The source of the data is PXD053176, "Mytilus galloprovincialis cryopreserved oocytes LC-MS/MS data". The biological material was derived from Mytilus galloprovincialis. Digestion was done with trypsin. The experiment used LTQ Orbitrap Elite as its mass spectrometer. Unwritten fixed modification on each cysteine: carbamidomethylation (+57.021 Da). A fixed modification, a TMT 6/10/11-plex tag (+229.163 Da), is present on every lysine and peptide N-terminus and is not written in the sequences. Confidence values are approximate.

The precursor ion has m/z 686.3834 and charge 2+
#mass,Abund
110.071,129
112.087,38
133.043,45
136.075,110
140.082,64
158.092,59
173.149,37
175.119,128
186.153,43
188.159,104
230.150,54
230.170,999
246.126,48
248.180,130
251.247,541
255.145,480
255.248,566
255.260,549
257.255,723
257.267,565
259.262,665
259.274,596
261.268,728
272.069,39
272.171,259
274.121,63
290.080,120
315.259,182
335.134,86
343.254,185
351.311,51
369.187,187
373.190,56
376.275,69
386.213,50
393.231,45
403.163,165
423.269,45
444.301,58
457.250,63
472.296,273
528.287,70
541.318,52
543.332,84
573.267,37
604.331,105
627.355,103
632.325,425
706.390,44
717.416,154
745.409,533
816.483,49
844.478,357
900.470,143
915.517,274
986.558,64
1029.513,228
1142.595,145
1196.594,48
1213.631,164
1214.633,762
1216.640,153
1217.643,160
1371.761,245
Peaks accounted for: y1 = 175.119, y2 = 272.171, y3 = 386.213, y4 = 457.250, y5 = 528.287, y6 = 627.355, y8 = 900.470, y9 = 1029.513, b1 = 343.254, b2 = 472.296, b3 = 632.325, b4 = 745.409, b5 = 844.478, b6 = 915.517, b7 = 986.558, y1-NH3 = 158.092, y2-NH3 = 255.145, y3-NH3 = 369.187, a1 = 315.259, a2 = 444.301, a3 = 604.331, a4 = 717.416, a5 = 816.483, precursor = 1371.761, CLV internal = 373.190, ECL internal = 403.163, immonium R-NH3 = 112.087, immonium C(cam) = 133.043, cleaved tag = 230.170
Interpretation: LECLVAANPR (prob. 99%)
Formula: C56[13C]4H103N16[15N]O17S
Theoretical neutral mass: 1370.7543 Da
Error: -1.5 ppm
Matched intensity: 43%
Cleavages seen: 9 of 9
Observed mass: 1370.752 Da
Order taken from the database: none